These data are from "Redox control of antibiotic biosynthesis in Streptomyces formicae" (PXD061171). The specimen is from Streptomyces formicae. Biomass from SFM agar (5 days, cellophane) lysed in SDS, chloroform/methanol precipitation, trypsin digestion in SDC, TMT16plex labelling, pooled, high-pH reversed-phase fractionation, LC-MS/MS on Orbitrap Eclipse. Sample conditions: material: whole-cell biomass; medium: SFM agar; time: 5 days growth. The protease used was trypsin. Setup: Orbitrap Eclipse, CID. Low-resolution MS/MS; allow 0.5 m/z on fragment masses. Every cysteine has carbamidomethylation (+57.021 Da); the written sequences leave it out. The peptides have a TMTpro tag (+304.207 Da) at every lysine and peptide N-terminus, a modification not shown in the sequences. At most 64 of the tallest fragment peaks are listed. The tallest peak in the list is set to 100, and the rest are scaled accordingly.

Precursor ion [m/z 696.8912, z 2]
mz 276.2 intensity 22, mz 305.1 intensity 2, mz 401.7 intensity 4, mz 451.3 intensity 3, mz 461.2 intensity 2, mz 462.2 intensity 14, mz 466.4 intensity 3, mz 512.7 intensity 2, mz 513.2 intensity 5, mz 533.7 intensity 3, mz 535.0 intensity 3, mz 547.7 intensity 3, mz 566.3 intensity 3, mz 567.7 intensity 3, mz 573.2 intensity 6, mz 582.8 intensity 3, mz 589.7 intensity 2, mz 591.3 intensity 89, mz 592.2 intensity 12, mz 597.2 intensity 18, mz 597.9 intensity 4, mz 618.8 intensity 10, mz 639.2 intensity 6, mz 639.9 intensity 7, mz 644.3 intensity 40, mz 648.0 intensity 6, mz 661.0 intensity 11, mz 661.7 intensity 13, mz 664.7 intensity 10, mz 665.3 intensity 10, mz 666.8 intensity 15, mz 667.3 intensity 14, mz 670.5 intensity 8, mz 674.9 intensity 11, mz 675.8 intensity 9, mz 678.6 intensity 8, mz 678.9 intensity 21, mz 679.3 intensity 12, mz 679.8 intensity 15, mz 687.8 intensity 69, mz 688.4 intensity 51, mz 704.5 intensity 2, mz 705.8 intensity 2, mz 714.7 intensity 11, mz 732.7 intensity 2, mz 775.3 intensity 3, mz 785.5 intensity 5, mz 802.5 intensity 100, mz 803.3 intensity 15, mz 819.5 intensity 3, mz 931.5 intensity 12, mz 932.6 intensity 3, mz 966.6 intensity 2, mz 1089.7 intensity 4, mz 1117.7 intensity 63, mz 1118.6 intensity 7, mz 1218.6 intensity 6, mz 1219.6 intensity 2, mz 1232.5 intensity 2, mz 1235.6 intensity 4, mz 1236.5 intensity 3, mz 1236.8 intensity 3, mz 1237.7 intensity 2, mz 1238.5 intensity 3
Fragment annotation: 276.2 [y2] | 462.2 [y4] | 591.3 [y5] | 819.5 [y7] | 461.2 [b1] | 802.5 [b4] | 931.5 [b5] | 1117.7 [b7] | 1218.6 [b8] | 573.2 [y5-H2O] | 670.5 [b3-NH3] | 785.5 [b4-NH3] | 1089.7 [a7] | 687.8 [parent-H2O++] | 592.2 [y5 iso1] | 803.3 [b4 iso1] | 1118.6 [b7 iso1] | 1219.6 [b8 iso1]
Proposed sequence: RLIDEGETR (almost certain)
Mass error: -1.1 ppm
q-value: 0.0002
Source protein: 5'-deoxynucleotidase (KY5_3241, A0A291Q990)
Position in protein: 200-208
Observed mass: 1391.768 Da